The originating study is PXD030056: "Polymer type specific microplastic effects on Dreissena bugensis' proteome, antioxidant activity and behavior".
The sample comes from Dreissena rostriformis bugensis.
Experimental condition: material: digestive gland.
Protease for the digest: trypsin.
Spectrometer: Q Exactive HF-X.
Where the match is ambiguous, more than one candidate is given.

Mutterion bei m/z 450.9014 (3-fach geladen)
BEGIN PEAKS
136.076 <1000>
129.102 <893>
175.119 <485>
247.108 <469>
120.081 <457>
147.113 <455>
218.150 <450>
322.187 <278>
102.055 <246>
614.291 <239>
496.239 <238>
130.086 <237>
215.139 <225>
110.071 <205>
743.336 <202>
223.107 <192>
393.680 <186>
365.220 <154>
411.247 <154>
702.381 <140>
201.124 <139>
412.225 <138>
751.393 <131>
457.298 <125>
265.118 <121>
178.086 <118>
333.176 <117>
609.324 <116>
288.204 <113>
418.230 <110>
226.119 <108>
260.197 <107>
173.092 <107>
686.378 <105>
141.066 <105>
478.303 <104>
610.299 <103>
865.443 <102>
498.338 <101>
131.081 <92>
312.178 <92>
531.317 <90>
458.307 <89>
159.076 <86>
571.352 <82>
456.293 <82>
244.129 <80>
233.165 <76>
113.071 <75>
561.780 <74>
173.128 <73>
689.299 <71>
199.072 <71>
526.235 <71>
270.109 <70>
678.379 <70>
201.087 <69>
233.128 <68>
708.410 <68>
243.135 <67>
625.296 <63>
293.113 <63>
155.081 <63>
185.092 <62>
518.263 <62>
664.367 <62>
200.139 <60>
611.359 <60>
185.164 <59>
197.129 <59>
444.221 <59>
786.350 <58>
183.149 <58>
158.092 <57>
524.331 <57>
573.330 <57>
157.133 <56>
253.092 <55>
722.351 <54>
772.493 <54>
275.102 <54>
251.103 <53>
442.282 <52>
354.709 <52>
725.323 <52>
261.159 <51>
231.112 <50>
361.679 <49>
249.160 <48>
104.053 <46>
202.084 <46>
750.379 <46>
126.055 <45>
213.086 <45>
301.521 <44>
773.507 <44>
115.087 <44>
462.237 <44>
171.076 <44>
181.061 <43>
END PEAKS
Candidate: LEDKNSGELFAK
ID confidence: 99%
Could also be: none in contention
Mods: none | Calculated mass: 1349.6827 Da | Error: -0.2 ppm | Matched intensity: 30% | Cleavages seen: 8 of 11 | Protein: NECAP PHear domain-containing protein (DPMN_119947, A0A9D4GJ14) | Protein positions: 59-70
Assigned peaks: 102.055 [imm(E)], 120.081 [imm(F)], 129.102 [y1-H2O], 130.086 [y1-NH3], 147.113 [y1], 200.139 [y2-H2O], 201.124 [y2-NH3], 215.139 [a2], 218.150 [y2], 243.135 [b2], 365.220 [y3], 478.303 [y4], 610.299 [y11-H2O 2+], 664.367 [y6], 751.393 [y7], 865.443 [y8]